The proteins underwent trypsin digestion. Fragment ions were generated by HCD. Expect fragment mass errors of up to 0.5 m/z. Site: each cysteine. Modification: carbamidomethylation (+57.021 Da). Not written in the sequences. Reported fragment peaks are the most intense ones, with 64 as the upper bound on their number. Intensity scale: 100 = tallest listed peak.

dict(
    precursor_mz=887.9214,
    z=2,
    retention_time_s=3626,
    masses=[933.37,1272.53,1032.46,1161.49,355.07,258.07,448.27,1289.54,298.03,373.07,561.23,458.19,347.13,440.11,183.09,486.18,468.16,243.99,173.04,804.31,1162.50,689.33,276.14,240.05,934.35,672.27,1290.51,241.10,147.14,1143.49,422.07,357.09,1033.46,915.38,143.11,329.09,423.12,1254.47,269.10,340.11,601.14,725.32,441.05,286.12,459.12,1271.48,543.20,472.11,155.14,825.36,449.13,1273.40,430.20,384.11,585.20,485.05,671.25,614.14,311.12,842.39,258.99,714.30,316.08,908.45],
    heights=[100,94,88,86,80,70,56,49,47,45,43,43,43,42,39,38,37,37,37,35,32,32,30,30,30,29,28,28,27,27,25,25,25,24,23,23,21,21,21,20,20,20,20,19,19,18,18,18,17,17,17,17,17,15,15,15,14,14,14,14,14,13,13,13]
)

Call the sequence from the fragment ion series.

In neutral form, the 2+ precursor at m/z 887.9214 has a mass of 1773.828 Da.

y-ion ladder, read starting at the C-terminus, from H2O plus a proton (19.018):
y1 147.14: +128.12 = K/Q
y2 276.14: +129.00 = E
y3 347.13: +70.99 = A
y4 448.27: +101.14 = T
y5 561.23: +112.96 = L/I
y6 689.33: +128.10 = K/Q
y7 804.31: +114.98 = D
y8 933.37: +129.06 = E
y9 1032.46: +99.09 = V
y10 1161.49: +129.03 = E
y11 1289.54: +128.05 = K/Q
The last y ion falls 485.30 short of MH+, which corresponds to a gap, left open

b ions read from the N-terminal end; the starting point is a proton (1.007):
b? 316.08: +315.07 = a gap (could be E + W, in either order)
b? 373.07: +56.99 = G
b? 486.18: +113.11 = L/I
b? 614.14: +127.96 = K/Q
b? 842.39: +228.25 = a gap (could be D + L/I, or E + V, or M + P, or N + N, in either order)

Reading, N- to C-terminus: [315.07]GL(K/Q)EVED(K/Q)LTAE(K/Q) (unresolved stretches are given as masses). Each L may be isoleucine.

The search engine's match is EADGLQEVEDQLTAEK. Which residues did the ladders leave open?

- EAD: calculated 315.107, observed 315.07
Peptide mass: 1773.827 Da (calculated).

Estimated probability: 0.99
Assignments: y1+ 147.14; a2+ 173.04; b2-H2O+ 183.09; y2-H2O+ 258.07; y2+ 276.14; b3-H2O+ 298.03; b3+ 316.08; y3-H2O+ 329.09; y3+ 347.13; b4-H2O+ 355.07; b4+ 373.07; y4-H2O+ 430.20; y4+ 448.27; y4+ M+1 449.13; a5+ or y8-H2O++ 458.19; b5-H2O+ 468.16; b5+ 486.18; y5-H2O+ 543.20; y5+ 561.23; b6+ 614.14; y6-H2O+ 671.25; y6-NH3+ 672.27; y6+ 689.33; b7-H2O+ 725.32; y7+ 804.31; b8-NH3+ 825.36; b8+ 842.39; y8-H2O+ 915.38; y8+ 933.37; y8+ M+1 934.35; y9+ 1032.46; y9+ M+1 1033.46; y10-H2O+ 1143.49; y10+ 1161.49; y10+ M+1 1162.50; y11+ 1289.54; y11+ M+1 1290.51